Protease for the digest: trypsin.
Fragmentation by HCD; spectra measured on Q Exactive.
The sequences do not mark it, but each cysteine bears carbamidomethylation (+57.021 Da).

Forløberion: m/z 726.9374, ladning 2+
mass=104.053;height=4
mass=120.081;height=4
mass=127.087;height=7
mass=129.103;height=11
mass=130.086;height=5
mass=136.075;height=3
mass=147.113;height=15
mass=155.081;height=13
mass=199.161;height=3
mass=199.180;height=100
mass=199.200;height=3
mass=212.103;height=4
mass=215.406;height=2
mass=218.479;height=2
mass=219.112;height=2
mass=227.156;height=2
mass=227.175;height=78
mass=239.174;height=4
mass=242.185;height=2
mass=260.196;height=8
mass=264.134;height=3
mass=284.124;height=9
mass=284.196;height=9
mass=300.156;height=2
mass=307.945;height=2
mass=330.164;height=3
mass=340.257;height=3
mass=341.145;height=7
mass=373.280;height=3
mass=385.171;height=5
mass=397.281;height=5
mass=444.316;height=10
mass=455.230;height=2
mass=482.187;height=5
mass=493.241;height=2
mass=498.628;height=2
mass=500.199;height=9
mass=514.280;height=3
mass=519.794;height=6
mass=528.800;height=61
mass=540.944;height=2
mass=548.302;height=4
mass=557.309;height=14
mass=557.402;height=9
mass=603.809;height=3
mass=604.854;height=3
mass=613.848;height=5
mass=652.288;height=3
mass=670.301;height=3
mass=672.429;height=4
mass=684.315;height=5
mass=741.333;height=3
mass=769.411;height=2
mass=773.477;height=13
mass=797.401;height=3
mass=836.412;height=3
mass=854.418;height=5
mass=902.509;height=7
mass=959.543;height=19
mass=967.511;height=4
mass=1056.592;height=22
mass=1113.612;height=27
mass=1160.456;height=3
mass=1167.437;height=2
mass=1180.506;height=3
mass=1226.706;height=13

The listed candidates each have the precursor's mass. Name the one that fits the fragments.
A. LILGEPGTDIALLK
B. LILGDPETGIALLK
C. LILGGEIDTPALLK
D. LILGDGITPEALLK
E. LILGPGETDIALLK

Answer: E, LILGPGETDIALLK. The b and y ion matches total 16 for A, 14 for B, 13 for C, 13 for D and 18 for E.

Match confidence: near certain, 99%
Assignments: internal-GP-CO = 127.087, y1-H2O = 129.103, y1-NH3 = 130.086, y1 = 147.113, internal-GP = 155.081, a2 = 199.180, internal-GPG = 212.103, b2 = 227.175, y2-H2O = 242.185, y2 = 260.196, internal-PGE = 284.124, internal-ILG = 284.196, internal-DIA = 300.156, internal-TDI = 330.164, b3 = 340.257, internal-GPGE = 341.145, y3 = 373.280, internal-PGET = 385.171, b4 = 397.281, y4 = 444.316, internal-PGETD = 500.199, y10-H2O 2+ = 519.794, y10 2+ = 528.800, y11-H2O 2+ = 548.302, y11 2+ = 557.309, y5 = 557.402, y12-H2O 2+ = 604.854, y12 2+ = 613.848, y6 = 672.429, y7 = 773.477, y8 = 902.509, y9 = 959.543, y10 = 1056.592, y11 = 1113.612, y12 = 1226.706